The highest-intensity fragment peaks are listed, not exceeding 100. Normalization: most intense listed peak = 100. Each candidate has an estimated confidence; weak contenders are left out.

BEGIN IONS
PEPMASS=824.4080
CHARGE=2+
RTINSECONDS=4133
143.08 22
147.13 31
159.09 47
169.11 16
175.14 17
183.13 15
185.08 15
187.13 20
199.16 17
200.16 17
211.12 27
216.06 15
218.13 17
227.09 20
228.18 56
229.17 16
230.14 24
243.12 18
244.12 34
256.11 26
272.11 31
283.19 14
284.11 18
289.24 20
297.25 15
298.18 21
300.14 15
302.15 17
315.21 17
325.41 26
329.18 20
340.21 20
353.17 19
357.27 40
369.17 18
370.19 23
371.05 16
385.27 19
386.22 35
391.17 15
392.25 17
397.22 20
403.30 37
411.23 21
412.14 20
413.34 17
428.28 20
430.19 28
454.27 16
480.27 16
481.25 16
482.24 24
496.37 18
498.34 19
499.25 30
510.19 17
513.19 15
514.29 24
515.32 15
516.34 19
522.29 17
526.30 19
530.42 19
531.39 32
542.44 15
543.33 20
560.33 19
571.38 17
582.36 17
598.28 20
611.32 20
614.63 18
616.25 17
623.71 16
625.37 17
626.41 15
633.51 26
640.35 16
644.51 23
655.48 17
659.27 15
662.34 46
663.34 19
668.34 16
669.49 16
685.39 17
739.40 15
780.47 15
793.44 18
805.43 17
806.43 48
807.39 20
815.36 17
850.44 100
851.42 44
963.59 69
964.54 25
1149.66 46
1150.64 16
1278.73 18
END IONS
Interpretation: AALNEWLGMMQNAAK
How sure: 99%
Could also be: none
Modified residues: none; Calculated mass: 1646.7909 Da; Error: +6.4 ppm; Share of listed intensity explained: 42%; Bond coverage: 13 of 14; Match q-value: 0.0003; Observed mass: 1646.801 Da; Order not fixed by the main ion series: none
Fragment matches: b2 = 143.08 | y1 = 147.13 | immonium W = 159.09 | y2 = 218.13 | a3 = 228.18 | b3 = 256.11 | y3 = 289.24 | b4-NH3 = 353.17 | b4 = 370.19 | y4-H2O = 385.27 | y4-NH3 = 386.22 | y7^2+ = 397.22 | y4 = 403.30 | b5-H2O = 481.25 | b5-NH3 = 482.24 | b5 = 499.25 | y5-NH3 = 514.29 | y5 = 531.39 | y6 = 662.34 | y6 isotope = 663.34 | b6-NH3 = 668.34 | b6 = 685.39 | b7-H2O = 780.47 | y7 = 793.44 | precursor-H2O^2+ = 815.36 | y8 = 850.44 | y8 isotope = 851.42 | y9 = 963.59 | y9 isotope = 964.54 | y10 = 1149.66 | y10 isotope = 1150.64 | y11 = 1278.73

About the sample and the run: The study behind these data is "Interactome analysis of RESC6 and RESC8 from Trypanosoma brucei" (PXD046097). Origin (species): Trypanosoma brucei. Recorded for this sample: strain: procyclic form 29-13; material: mitochondrial extract; extract: streptavidin pulldown of biotinylated proteins; genotype: RESC6-TurboID, RESC14 RNAi. enzyme=trypsin. Data were collected with HCD fragmentation on Orbitrap Fusion Lumos. The fragment scans are low resolution (about ±0.5 m/z).